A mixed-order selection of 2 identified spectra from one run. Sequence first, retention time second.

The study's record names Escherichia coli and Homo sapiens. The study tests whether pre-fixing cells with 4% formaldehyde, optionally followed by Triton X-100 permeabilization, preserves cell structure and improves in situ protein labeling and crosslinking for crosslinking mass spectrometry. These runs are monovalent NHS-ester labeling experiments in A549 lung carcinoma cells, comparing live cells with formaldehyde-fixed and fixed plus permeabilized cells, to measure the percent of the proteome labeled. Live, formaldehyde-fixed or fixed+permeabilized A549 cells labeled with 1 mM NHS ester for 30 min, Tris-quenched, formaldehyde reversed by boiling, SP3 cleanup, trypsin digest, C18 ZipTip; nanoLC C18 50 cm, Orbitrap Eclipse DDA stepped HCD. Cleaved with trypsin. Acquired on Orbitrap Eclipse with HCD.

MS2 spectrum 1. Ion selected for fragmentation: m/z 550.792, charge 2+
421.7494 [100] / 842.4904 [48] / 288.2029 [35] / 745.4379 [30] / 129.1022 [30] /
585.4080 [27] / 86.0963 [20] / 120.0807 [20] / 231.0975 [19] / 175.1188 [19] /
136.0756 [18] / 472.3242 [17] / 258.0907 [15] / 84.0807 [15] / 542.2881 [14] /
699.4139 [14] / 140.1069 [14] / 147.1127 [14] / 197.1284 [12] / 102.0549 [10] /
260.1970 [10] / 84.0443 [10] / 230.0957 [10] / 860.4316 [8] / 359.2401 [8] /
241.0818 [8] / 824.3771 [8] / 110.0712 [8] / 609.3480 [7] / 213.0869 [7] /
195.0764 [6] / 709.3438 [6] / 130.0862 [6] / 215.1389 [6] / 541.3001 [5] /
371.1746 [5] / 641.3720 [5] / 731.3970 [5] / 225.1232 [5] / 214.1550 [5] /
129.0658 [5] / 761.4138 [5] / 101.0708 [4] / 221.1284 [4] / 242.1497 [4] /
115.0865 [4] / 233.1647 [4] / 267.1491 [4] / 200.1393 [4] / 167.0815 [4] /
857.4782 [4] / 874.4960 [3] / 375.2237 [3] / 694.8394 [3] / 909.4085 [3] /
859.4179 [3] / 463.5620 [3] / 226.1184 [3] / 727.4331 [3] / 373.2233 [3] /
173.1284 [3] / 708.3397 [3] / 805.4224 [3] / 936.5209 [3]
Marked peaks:
175.1188 y1
359.2401 y2
472.3242 y3
585.4080 y4
745.4379 y5
373.2233 y5^2
842.4904 y6
421.7494 y6^2
241.0818 b2-18
102.0549 a1
231.0975 a2
230.0957 int(PC(+57.02)-28)
258.0907 int(PC(+57.02))
371.1746 int(PC(+57.02)L)
84.0443 imm. E-18
86.0963 imm. L/I
Peptide: EEPC(+57.02)LLK(+56.03)R
Conf.: 0.90
Competing matches: none close
RT: 66.9 min

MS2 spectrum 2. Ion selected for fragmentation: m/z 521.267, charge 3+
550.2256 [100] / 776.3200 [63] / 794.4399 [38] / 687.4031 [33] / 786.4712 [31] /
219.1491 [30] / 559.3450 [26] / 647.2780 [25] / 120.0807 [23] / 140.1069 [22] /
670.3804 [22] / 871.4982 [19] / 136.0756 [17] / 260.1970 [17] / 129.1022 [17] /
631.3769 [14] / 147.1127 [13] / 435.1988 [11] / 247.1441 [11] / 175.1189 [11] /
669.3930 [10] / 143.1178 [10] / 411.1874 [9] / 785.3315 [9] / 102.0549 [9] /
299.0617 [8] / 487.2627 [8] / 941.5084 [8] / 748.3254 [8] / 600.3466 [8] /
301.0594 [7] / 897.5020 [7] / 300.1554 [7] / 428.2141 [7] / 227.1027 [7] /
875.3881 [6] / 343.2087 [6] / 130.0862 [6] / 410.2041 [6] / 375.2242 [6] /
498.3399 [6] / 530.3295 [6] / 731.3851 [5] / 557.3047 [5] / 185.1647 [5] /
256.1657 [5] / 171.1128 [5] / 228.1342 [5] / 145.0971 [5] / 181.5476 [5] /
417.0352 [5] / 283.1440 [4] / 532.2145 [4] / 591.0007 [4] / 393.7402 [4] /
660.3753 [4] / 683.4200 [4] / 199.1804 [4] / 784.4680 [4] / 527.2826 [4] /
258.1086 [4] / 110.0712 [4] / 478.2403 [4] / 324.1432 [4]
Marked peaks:
147.1127 y1
260.1970 y2
375.2242 y3
559.3450 y4
687.4031 y5
786.4712 y6
393.7402 y6^2
435.1988 b3
550.2256 b4
647.2780 b5
324.1432 b5^2
776.3200 b6
875.3881 b7
129.1022 y1-18
130.0862 y1-17
669.3930 y5-18
670.3804 y5-17
897.5020 y7-18
532.2145 b4-18
748.3254 a6
227.1027 int(PE)
228.1342 int(VQ)
300.1554 int(K(+56.03)D)
428.2141 int(QK(+56.03)D)
527.2826 int(VQK(+56.03)D)
102.0549 imm. E
136.0756 imm. Y
Peptide: RYDDPEVQK(+56.03)DIK
Conf.: 0.90
Competing matches: none close
RT: 57.3 min